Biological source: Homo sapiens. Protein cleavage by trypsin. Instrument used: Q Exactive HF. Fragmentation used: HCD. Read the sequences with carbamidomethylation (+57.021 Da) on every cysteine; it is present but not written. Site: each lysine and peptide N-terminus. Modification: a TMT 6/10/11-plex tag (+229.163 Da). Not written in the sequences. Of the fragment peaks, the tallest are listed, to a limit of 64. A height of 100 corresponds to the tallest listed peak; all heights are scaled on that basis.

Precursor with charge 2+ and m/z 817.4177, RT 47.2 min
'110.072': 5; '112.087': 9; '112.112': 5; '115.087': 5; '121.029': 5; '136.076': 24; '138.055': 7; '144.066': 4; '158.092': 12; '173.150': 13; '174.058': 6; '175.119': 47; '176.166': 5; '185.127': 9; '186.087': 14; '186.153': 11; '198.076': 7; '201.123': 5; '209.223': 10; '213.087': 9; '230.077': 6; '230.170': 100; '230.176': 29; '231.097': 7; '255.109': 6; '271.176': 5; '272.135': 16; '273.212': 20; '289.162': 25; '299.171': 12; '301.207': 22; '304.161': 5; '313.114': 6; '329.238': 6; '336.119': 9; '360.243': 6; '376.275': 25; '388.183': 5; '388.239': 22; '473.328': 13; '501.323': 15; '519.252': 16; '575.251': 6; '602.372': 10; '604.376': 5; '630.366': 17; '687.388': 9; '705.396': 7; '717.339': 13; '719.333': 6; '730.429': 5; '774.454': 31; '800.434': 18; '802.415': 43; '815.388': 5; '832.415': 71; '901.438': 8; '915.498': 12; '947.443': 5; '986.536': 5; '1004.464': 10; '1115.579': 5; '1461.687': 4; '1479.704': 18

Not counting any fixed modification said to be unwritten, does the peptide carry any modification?
Yes. Mods: deamidation on N6.

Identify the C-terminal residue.
Arginine, symbol R.

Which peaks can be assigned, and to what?
175.119 y1 | 289.162 y2 | 519.252 y4 | 719.333 y6 | 832.415 y7 | 947.443 y8 | 1004.464 y9 | 301.207 b1 | 388.239 b2 | 501.323 b3 | 630.366 b4 | 687.388 b5 | 802.415 b6 | 915.498 b7 | 986.536 b8 | 1115.579 b9 | 158.092 y1-17 | 272.135 y2-17 | 815.388 y7-17 | 273.212 a1 | 360.243 a2 | 473.328 a3 | 602.372 a4 | 185.127 int(LA) | 201.123 int(SL) | 213.087 int(ET-18) | 231.097 int(ET) | 112.087 Imm-R-17 | 230.170 cleaved tag

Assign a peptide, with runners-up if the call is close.
ASLEGN(deam)LAETENR, 99%

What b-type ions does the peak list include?
b1, b2, b3, b4, b5, b6, b7, b8 and b9.

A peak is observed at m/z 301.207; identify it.
The signal at m/z 301.207 corresponds to b1, namely the first residue (A), charge 1+.